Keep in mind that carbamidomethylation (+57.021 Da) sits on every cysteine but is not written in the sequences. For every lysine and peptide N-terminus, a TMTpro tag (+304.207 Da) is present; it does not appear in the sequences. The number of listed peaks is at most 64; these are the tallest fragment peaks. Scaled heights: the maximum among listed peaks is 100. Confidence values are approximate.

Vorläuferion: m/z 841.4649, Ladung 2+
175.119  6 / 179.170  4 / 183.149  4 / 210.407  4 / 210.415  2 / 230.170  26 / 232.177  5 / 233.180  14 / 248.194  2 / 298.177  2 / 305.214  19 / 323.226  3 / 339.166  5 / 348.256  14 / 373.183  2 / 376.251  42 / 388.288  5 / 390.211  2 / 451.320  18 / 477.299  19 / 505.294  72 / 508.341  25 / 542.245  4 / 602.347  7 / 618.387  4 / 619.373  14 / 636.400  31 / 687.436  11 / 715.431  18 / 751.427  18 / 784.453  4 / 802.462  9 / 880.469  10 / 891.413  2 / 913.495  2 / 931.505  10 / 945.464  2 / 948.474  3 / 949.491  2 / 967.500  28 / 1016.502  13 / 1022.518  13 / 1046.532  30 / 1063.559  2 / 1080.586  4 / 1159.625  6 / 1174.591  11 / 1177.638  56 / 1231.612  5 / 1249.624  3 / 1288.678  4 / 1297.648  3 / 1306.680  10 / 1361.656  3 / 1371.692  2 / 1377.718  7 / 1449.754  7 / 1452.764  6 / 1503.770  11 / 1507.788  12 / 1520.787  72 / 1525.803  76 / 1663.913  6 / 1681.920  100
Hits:
1) AEPLSEDQGK | 99%
Mods: only the fixed ones
Molecular formula: C60[13C]14H122N14[15N]4O25
Monoisotopic mass: 1680.9180 Da
Mass error: -1.6 ppm
Share of listed intensity explained: 65%
Backbone bonds with an ion: 9 of 9
Species: Python bivittatus
Precursor neutral mass: 1680.915 Da
Residues the ladder does not order: none
Peak labels: [(1681.920, "precursor"), (505.294, "b2"), (1177.638, "y8"), (376.251, "b1"), (636.400, "y3"), (1046.532, "b7"), (967.500, "y6"), (508.341, "y2"), (305.214, "cleaved tag"), (477.299, "a2"), (451.320, "y1"), (751.427, "y4"), (715.431, "b4"), (619.373, "y3-NH3"), (348.256, "a1"), (1174.591, "b8"), (687.436, "a4"), (880.469, "y5"), (931.505, "b6"), (1306.680, "y9"), (802.462, "b5"), (602.347, "b3"), (1159.625, "y8-H2O"), (1231.612, "b9"), (1080.586, "y7"), (542.245, "internal PLSED"), (784.453, "b5-H2O"), (1288.678, "y9-H2O"), (618.387, "y3-H2O"), (1063.559, "y7-NH3"), (298.177, "internal PLS"), (949.491, "y6-H2O"), (913.495, "b6-H2O")]

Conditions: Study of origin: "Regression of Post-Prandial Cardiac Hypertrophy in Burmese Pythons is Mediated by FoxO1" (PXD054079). The sample originates from Python bivittatus. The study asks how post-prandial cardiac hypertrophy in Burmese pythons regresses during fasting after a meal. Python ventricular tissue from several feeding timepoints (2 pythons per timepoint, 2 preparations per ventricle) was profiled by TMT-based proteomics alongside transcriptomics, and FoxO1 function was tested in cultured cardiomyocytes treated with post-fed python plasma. Peptides were produced with trypsin as the protease. Source instrument: Q Exactive HF-X. These are deconvoluted peaks, so an ion of higher charge, the precursor included, can appear at its 1+ m/z.